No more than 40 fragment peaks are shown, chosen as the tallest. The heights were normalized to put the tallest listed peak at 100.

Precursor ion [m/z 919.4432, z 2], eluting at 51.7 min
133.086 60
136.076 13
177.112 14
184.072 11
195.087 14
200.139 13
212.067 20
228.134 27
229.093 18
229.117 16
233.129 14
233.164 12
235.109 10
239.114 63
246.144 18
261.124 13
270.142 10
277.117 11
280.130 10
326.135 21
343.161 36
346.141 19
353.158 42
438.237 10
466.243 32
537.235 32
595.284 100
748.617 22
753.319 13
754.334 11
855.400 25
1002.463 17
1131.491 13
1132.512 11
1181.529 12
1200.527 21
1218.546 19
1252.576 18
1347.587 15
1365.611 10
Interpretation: THNLEPYFESFINNL (prob. 0.99)
Elemental formula: C85H120N20O26; Mass error: +1.9 ppm; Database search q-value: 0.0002; From protein: Keratin, type II cytoskeletal 1 (KRT1, P04264); Protein positions: 224-238; Organism: Homo sapiens
Fragment assignments: [(246.144, "y2"), (239.114, "b2"), (353.158, "b3"), (466.243, "b4"), (595.284, "b5"), (855.400, "b7"), (1002.463, "b8"), (1218.546, "b10"), (1365.611, "b11"), (228.134, "y2-H2O"), (229.117, "y2-NH3"), (343.161, "y3-NH3"), (1200.527, "b10-H2O"), (1347.587, "b11-H2O"), (229.093, "internal-NN"), (233.129, "internal-PY-CO"), (235.109, "internal-SF"), (261.124, "internal-PY"), (277.117, "internal-FE"), (537.235, "internal-EPYF"), (136.076, "imm Y")]

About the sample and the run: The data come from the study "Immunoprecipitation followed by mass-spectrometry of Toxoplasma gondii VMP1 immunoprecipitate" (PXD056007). Sample organism: Toxoplasma gondii RH. Recorded for this sample: strain: RH TIR1; material: tachyzoites grown in human foreskin fibroblasts; genotype: parental (RHTIR1); treatment: no auxin (IAA); time: 48 h post-infection; extract: anti-HA immunoprecipitate. The digesting enzyme was trypsin. The instrument in this experiment was Q Exactive HF; ions were fragmented by HCD.